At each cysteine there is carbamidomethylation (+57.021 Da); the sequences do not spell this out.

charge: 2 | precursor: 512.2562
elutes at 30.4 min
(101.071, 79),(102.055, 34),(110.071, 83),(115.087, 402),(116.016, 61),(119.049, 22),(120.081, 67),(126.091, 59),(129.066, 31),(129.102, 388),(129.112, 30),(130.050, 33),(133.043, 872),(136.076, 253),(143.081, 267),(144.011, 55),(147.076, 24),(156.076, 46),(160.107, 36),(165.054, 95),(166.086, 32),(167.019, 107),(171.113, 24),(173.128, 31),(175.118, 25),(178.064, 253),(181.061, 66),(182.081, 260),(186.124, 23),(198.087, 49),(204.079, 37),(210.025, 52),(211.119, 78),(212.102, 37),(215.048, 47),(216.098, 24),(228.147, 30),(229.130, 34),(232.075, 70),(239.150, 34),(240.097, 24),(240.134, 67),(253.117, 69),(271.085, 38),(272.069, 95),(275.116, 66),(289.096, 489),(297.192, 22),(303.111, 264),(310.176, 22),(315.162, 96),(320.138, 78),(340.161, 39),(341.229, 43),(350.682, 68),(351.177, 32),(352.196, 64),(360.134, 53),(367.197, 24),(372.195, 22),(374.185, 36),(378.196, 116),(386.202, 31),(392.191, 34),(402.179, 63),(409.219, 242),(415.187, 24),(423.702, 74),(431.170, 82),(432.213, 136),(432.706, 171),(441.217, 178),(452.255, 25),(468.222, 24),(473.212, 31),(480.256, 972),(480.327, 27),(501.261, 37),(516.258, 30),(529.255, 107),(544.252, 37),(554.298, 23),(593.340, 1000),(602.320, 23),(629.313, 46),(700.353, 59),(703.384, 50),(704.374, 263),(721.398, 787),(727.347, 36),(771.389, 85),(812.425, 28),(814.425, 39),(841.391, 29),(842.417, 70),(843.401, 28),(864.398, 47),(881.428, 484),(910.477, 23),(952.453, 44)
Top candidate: AACQIARAY [0.99]
Mods: only the fixed ones | Theoretical neutral mass: 1022.4967 Da | Precursor mass error: +1.1 ppm | Protein match: Quinone oxidoreductase (CRYZ, Q08257) | Neutral mass: 1022.498 Da
Interpreted peaks: 593.34 -> y5 | 480.26 -> y4 | 133.04 -> imm C(cam) | 721.40 -> y6 | 289.10 -> internal CQ | 881.43 -> y7 | 115.09 -> a2 | 143.08 -> b2 | 303.11 -> b3 | 704.37 -> y6-NH3 | 182.08 -> y1 | 136.08 -> imm Y | 409.22 -> y3 | 441.22 -> y7^2 | 432.71 -> y7-NH3^2 | 771.39 -> b7 | 431.17 -> b4 | 101.07 -> imm Q | 232.08 -> internal AC | 253.12 -> y2 | 275.12 -> a3 | 402.18 -> internal CQI | 360.13 -> internal ACQ | 864.40 -> y7-NH3 | 341.23 -> internal IAR | 544.25 -> b5 | 204.08 -> internal AC-CO | 392.19 -> y3-NH3 | 386.20 -> b7^2 | 228.15 -> internal AR | 129.11 -> imm R | 516.26 -> a5 | 468.22 -> y8-NH3^2

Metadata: Sample source (organism): Homo sapiens. Sample details: material: prefrontal cortex, sarkosyl-insoluble filament extract; clinical group: FTLD-TDP type C; extract: sarkosyl-insoluble, chymotrypsin digest; fraction: 2. The proteins had been digested by chymotrypsin. MS/MS on Q Exactive Plus, fragmentation by HCD.